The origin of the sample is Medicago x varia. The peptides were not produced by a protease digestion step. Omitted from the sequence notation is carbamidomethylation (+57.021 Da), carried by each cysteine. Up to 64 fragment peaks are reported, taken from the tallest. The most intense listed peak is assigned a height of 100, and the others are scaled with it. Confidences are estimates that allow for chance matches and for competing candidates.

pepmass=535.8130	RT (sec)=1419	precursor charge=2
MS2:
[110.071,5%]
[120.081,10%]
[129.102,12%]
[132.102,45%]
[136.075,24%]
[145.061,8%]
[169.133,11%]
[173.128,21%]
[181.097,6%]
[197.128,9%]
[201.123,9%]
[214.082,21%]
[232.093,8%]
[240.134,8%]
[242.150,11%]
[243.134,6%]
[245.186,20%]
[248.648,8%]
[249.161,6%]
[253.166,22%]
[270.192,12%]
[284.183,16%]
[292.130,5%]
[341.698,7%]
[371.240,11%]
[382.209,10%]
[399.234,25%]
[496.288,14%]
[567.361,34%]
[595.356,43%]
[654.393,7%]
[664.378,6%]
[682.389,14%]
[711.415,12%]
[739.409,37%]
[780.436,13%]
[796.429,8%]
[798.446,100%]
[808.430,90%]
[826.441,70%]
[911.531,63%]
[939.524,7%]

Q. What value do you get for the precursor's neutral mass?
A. First m/z − 1.00728, then × 2: 1069.611 Da.

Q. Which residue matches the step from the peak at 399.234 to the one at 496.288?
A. They sit 97.054 apart, and that matches proline (P) (residue mass 97.053).

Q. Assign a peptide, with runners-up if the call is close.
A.
1. IREPVSGSLL: 99%

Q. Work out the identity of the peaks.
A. 132.10 = y1; 145.06 = internal SG; 169.13 = internal PV-CO; 173.13 = internal SL-CO; 197.13 = internal PV; 201.12 = internal SL; 214.08 = internal SGS-H2O; 232.09 = internal SGS; 245.19 = y2; 253.17 = b2-NH3; 270.19 = b2; 341.70 = b6(2+); 371.24 = a3; 382.21 = b3-NH3; 399.23 = b3; 496.29 = b4; 567.36 = a5; 595.36 = b5; 654.39 = a6; 664.38 = b6-H2O; 682.39 = b6; 711.42 = a7; 739.41 = b7; 798.45 = a8; 808.43 = b8-H2O; 826.44 = b8; 911.53 = a9; 939.52 = b9

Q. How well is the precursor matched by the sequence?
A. The calculated value is m/z 535.8139, and the resulting error is -1.6 ppm.

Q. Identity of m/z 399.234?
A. m/z 399.234 corresponds to b3, i.e. the first 3 residues (IRE), charge 1+.

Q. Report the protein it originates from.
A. Photosystem II protein D1 (psbA, P04998, Medicago sativa), residues 63 to 72; number of other genes with the same peptide: 9.

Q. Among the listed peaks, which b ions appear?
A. b2, b3, b4, b5, b6, b7, b8 and b9.